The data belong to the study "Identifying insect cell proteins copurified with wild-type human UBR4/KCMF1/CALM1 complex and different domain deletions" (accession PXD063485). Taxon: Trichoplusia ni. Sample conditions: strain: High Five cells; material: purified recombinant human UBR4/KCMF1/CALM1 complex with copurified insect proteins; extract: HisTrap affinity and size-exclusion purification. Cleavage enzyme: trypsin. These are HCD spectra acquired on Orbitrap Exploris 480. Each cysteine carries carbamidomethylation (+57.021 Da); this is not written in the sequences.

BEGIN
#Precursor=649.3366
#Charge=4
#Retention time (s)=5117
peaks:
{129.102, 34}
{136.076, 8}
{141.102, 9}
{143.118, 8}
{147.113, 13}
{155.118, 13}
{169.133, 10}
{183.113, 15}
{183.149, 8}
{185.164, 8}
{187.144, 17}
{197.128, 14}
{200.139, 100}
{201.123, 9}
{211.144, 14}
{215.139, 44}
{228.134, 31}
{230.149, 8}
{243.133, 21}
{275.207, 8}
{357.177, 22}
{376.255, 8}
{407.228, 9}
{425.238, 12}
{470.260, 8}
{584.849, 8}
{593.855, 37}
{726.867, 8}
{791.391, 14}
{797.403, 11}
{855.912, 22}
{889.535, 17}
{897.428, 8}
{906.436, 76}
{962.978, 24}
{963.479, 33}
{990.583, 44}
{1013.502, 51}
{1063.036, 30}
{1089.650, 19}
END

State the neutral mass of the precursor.
Mass (neutral) 2593.317 Da, computed as (m/z − 1.00728) × 4.

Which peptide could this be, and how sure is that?
1. NIEIVTITEEERQLEYEETKK [0.99]

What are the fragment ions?
129.102 y1-H2O
136.076 immonium Y
147.113 y1
183.113 internal VT-H2O
187.144 internal TI-CO
197.128 internal TI-H2O
200.139 a2
201.123 internal VT
215.139 internal TI
228.134 b2
230.149 internal TK
243.133 internal IE
275.207 y2
357.177 b3
376.255 y3
470.260 b4
726.867 y11 2+
791.391 y12 2+
797.403 y6
855.912 y13 2+
897.428 y14-H2O 2+
906.436 y14 2+
962.978 y15 2+
963.479 y15 2+ isotope
1013.502 y16 2+
1063.036 y17 2+

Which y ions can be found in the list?
y1, y2, y3, y6, y11, y12, y13, y14, y15, y16 and y17.

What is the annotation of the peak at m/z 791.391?
Ion y12 2+ is the peak at m/z 791.391: the last 12 residues (EERQLEYEETKK), charge 2+.